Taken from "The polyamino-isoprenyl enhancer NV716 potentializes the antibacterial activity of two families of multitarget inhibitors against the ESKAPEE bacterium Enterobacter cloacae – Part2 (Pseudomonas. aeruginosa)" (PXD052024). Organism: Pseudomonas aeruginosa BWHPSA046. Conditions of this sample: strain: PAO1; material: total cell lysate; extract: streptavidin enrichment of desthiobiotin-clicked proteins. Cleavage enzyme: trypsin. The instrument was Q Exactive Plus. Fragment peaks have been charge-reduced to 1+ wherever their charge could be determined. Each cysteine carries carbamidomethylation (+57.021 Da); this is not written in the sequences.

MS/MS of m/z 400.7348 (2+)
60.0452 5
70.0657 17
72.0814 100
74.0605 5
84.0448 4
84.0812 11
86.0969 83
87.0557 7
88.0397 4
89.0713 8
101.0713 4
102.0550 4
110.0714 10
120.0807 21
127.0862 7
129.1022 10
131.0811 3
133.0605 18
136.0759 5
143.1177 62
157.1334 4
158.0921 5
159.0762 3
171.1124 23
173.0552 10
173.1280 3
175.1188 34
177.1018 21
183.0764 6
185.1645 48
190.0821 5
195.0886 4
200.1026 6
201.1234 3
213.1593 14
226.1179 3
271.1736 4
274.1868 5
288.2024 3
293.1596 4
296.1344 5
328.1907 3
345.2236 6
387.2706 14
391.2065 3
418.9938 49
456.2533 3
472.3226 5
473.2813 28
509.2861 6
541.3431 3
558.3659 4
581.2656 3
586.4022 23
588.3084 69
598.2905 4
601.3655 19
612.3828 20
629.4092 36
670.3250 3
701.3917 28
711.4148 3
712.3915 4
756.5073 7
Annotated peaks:
immonium V 72.0814
immonium Q-NH3 84.0448
immonium L/I 86.0969
immonium D 88.0397
immonium Q 101.0713
GL-CO internal 143.1177
y1-NH3 158.0921
GL internal 171.1124
y1 175.1188
a2 185.1645
b2 213.1593
y2-NH3 271.1736
y2 288.2024
y3 345.2236
y4 473.2813
y5 588.3084
y6 701.3917
Match: VLDQGLR 0.99
Modified residues: none; Calculated mass: 799.4552 Da; Bonds covered: 6 of 6; Protein: 3-isopropylmalate dehydrogenase (leuB, Q51375); Position in protein: 326-332; Organism: Pseudomonas aeruginosa; Precursor neutral mass: 799.455 Da; Order taken from the database: none